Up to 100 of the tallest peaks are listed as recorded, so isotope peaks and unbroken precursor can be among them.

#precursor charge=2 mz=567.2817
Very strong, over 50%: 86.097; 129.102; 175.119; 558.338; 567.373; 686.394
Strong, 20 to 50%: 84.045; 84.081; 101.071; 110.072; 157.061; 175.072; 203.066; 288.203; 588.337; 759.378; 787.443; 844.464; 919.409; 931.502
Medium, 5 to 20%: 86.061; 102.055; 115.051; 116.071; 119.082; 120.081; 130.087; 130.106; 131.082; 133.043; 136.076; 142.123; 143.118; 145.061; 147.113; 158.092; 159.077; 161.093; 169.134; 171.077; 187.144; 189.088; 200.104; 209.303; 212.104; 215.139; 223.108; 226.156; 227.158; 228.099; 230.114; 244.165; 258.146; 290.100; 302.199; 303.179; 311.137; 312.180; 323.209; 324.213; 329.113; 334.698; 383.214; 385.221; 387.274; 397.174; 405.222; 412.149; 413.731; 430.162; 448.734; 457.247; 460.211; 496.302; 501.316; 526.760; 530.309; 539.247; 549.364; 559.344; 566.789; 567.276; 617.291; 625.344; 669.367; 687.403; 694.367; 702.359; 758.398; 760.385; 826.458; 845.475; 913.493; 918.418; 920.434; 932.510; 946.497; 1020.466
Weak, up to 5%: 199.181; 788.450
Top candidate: SDSGTQGNVLR
Confidence: very strong
Chemical formula: C44H76N16O19; Calculated mass: 1132.5473 Da; Mass error: +1.4 ppm; Matched intensity: 45%; Bond coverage: 9 of 10; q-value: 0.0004; Neutral mass: 1132.549 Da
Matched peaks:
ion	m/z
y5	558.338
imm L/I	86.097
y6	686.394
y1	175.119
b2	203.066
y8	844.464
y7	787.443
y9	931.502
imm Q	101.071
y2	288.203
a2	175.072
imm Q-NH3	84.045
y6-NH3	669.367
y9-H2O(2+)	457.247
y4	501.316
y8-H2O(2+)	413.731
b5-H2O	430.162
int GT	159.077
y5 isotope	559.344
b4-H2O	329.113
y6 isotope	687.403
int SG	145.061
b3	290.100
y7-H2O(2+)	385.221
y9-H2O	913.493
int GT-CO	131.082
y3	387.274
y8-H2O	826.458
y9 isotope	932.510
int TQ-H2O	212.104
y1-NH3	158.092
int TQ	230.114
y7 isotope	788.450

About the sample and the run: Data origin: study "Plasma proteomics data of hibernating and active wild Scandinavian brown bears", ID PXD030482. Source species: Ursus arctos arctos. Experimental condition: material: blood plasma (EDTA); extract: 50K MWCO filter permeate. The protein sample was treated with trypsin for digestion. MS/MS on Q Exactive HF, fragmentation by HCD.